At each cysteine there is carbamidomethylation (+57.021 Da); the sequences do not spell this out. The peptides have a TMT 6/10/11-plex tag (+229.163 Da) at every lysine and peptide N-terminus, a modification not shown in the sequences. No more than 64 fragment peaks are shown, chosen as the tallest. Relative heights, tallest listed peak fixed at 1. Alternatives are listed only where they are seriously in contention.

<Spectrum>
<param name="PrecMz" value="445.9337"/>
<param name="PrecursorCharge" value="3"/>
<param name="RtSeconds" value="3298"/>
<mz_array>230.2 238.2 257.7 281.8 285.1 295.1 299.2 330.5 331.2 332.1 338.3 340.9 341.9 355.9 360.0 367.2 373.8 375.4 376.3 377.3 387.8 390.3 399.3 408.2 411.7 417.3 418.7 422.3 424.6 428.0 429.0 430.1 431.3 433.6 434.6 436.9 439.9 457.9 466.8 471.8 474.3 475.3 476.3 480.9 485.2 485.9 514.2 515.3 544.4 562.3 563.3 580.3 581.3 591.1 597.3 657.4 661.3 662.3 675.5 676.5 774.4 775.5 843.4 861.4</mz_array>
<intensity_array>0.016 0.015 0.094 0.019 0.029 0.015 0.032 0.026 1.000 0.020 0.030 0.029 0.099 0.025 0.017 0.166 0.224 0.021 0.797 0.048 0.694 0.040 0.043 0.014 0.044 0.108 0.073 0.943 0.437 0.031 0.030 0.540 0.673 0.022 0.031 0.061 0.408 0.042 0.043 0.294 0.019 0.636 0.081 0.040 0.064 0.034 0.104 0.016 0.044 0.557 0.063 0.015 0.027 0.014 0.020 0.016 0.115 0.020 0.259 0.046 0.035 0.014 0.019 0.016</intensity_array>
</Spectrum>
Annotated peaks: {"376.3": "y1 +K", "475.3": "y2 +V", "562.3": "y3 +S", "675.5": "y4 +L", "338.3": "y4++", "411.7": "y5++ +M[+15.9949]", "367.2": "b1 +H", "514.2": "b2 +F", "257.7": "b2++", "661.3": "b3 +M[+15.9949]", "331.2": "b3++", "774.4": "b4 +L", "387.8": "b4++", "861.4": "b5 +S", "431.3": "b5++", "480.9": "b6++ +V", "544.4": "y3-H2O", "422.3": "b5-H2O++", "471.8": "b6-H2O++", "439.9": "p-H2O+++", "377.3": "y1 isotope", "476.3": "y2 isotope", "515.3": "b2 isotope", "563.3": "y3 isotope", "662.3": "b3 isotope", "676.5": "y4 isotope", "775.5": "b4 isotope"}
Candidate: HFM[+15.9949]LSVK
Certainty: 99%
Other possibilities: none found
Modified residues: oxidation on M3
Precursor error: +0.5 ppm
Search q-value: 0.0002

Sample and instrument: This one is from Homo sapiens. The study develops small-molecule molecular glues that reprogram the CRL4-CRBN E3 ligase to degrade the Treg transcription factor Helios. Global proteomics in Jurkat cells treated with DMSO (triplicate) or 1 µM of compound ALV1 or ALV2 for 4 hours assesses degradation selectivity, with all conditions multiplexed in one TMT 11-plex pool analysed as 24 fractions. The sample: run type: fraction series; strain: Jurkat; material: cells; health: T-cell acute lymphoblastic leukemia cell line; time: 4 hours; tmt channels: vehicle (DMSO) x3, ALV1 1 µM, ALV2 1 µM; fraction: 4. Protease for the digest: trypsin. Instrument = Orbitrap Fusion Lumos; fragmentation = CID. Fragment masses are of low resolution, good to about 0.5 m/z.